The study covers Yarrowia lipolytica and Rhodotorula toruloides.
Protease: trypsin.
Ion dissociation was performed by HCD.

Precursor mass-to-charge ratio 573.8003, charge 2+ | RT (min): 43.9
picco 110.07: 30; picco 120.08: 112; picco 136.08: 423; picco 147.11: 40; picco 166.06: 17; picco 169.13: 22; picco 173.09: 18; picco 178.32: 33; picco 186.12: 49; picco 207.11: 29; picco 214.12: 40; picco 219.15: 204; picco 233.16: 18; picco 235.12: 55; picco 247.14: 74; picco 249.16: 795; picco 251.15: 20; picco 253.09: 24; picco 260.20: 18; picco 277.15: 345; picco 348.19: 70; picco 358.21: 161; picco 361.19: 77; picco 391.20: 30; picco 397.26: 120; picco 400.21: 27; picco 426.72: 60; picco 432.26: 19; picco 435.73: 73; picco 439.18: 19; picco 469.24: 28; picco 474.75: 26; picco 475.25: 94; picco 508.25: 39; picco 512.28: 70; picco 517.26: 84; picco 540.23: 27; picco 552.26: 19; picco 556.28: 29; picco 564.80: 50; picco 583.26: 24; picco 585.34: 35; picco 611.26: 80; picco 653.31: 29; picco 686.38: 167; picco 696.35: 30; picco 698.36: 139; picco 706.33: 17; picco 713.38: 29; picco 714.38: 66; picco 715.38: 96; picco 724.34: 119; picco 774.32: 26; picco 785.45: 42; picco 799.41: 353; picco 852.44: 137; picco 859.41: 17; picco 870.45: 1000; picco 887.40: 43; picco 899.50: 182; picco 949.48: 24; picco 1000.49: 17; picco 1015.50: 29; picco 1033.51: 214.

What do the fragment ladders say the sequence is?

For precursor m/z 573.8003 and charge 2+: neutral mass 1145.586 Da.

y ladder from the C-terminus, baseline water + proton = 19.018:
y1 147.11: +128.09 = K
y2 260.20: +113.09 = L/I
y3 397.26: +137.06 = H
y4 512.28: +115.02 = D
y5 698.36: +186.08 = W
y6 799.41: +101.05 = T
y7 870.45: +71.04 = A
y8 1033.51: +163.06 = Y
How far from the last y ion to MH+? 113.08 = L/I

b ladder from the N-terminus, baseline proton = 1.007:
b2 277.15: +276.14 = possibly L/I + Y
b3 348.19: +71.04 = A
b? 887.40: +539.21 = a gap, not read here
b? 1000.49: +113.09 = L/I
Step from the last b ion to MH+ less water: 128.09 = K

Match: LYATWDHIK, calculated mass 1145.587 Da. The mass differences alone cannot distinguish L from I.

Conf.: 99%
Peak assignments: y7 870.45, a2 249.16, imm(Y) 136.08, y6 799.41, b2 277.15, y8 1033.51, y5 698.36, y7-18 852.44, y3 397.26, y8^2 517.26, y7^2 435.73, y4 512.28, b3 348.19, y7-18^2 426.72, precursor-18^2 564.80, b7 887.40, y1 147.11, y8-18^2 508.25, y6-18^2 391.20, imm(H) 110.07, y8-18 1015.50, y6^2 400.21, int(DH) 253.09, int(HI) 251.15, int(WDHI) 552.26, int(WDH) 439.18, int(AT) 173.09, y2 260.20, a7 859.41, b8 1000.49
Probable co-eluting peptide: FVNVTVQPGGK (2+, m/z 573.32): b2 247.14, y4 358.21, b3 361.19, y6 585.34, y7 686.38, y8 785.45, y9 899.50